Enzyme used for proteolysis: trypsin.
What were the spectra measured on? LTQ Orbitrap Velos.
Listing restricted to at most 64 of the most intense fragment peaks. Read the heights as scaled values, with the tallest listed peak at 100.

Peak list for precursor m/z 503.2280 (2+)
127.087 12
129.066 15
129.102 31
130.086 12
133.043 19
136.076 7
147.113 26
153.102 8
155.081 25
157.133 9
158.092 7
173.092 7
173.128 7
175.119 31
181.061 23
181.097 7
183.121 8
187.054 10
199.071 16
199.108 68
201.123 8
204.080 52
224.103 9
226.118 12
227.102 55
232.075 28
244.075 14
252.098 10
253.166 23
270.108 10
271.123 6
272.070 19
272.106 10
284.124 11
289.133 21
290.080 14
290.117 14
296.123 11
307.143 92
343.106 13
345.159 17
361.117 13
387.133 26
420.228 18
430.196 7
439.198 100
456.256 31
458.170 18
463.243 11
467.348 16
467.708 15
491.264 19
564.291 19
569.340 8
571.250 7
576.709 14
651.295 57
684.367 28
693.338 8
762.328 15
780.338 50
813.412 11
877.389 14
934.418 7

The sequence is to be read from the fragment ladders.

Precursor m/z 503.2280 at 2+ works out to 1004.441 Da neutral mass.

y series, read from the C-terminus, beginning at water plus a proton (19.018):
y1 147.113: +128.095 = K
y2 307.143: +160.030 = C(+57.02)
y3 420.228: +113.085 = L/I
y4 491.264: +71.036 = A
y5 651.295: +160.031 = C(+57.02)
y6 780.338: +129.043 = E
y7 877.389: +97.051 = P
y8 934.418: +57.029 = G
Remainder from the last y ion to MH+: 71.03 = A

b series, N-terminal end first, starting from the mass of a proton (1.007):
b? 129.066: +128.059 = a gap that fits Q, or A + G (order open)
b? 226.118: +97.052 = P

The sequence assigned to this spectrum is AGPEC[+57.0215]AIC[+57.0215]K, and its computed mass is 1004.442 Da. These steps cannot tell L from I.

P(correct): 99%
Fragment assignments: 129.066 -> b2 | 129.102 -> y1-H2O | 130.086 -> y1-NH3 | 133.043 -> Imm-C(cam) | 147.113 -> y1 | 226.118 -> b3 | 284.124 -> internal-GPE | 289.133 -> y2-H2O | 290.117 -> y2-NH3 | 307.143 -> y2 | 343.106 -> internal-EC[+57.0215]A-H2O | 345.159 -> internal-C[+57.0215]AI | 361.117 -> internal-EC[+57.0215]A | 387.133 -> internal-PEC[+57.0215] | 420.228 -> y3 | 430.196 -> y7-H2O^2 | 439.198 -> y7^2 | 458.170 -> internal-PEC[+57.0215]A | 467.708 -> y8^2 | 491.264 -> y4 | 571.250 -> internal-PEC[+57.0215]AI | 651.295 -> y5 | 762.328 -> y6-H2O | 780.338 -> y6 | 877.389 -> y7 | 934.418 -> y8